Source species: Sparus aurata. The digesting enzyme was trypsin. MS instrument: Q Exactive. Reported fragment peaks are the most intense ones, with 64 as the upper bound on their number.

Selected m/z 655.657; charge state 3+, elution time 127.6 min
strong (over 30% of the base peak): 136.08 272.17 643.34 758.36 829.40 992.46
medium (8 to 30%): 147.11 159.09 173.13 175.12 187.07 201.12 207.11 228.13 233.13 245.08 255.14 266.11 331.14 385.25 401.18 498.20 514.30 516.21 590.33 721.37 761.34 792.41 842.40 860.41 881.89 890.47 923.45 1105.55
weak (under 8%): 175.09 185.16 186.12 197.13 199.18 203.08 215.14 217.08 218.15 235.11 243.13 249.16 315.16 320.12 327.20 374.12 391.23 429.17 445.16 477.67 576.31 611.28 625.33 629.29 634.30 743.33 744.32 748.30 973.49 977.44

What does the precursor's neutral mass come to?
In daltons, 1963.949, from (m/z − 1.00728) × 3.

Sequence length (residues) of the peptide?
A total of 17 residues.

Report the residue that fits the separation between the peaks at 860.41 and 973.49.
gap=113.08; residue=leucine or isoleucine (L/I); residue mass=113.08

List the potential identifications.
EGPYSINVLYADEEIPR [near certain]

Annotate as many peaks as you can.
y(1)+ at 175.12, y(2)+ at 272.17, y(3)+ at 385.25, y(4)+ at 514.30, y(5)+ at 643.34, y(6)+ at 758.36, y(7)+ at 829.40, y(8)+ at 992.46, y(9)+ at 1105.55, b(2)+ at 187.07, b(7)+ at 761.34, b(8)+ at 860.41, b(9)+ at 973.49, y(2)-NH3+ at 255.14, y(5)-H2O+ at 625.33, b(3)-H2O+ at 266.11, b(4)-H2O+ at 429.17, b(5)-H2O+ at 516.21, b(6)-H2O+ at 629.29, b(7)-H2O+ at 743.33, b(7)-NH3+ at 744.32, b(8)-H2O+ at 842.40, int SI-CO at 173.13, int SI at 201.12, int YA-CO at 207.11, int EI-CO at 215.14, int DE-CO at 217.08, int IN at 228.13, int YA at 235.11, int EI at 243.13, int DE at 245.08, int SIN at 315.16, int INV at 327.20, int DEE at 374.12, int ADEE at 445.16, immonium Y at 136.08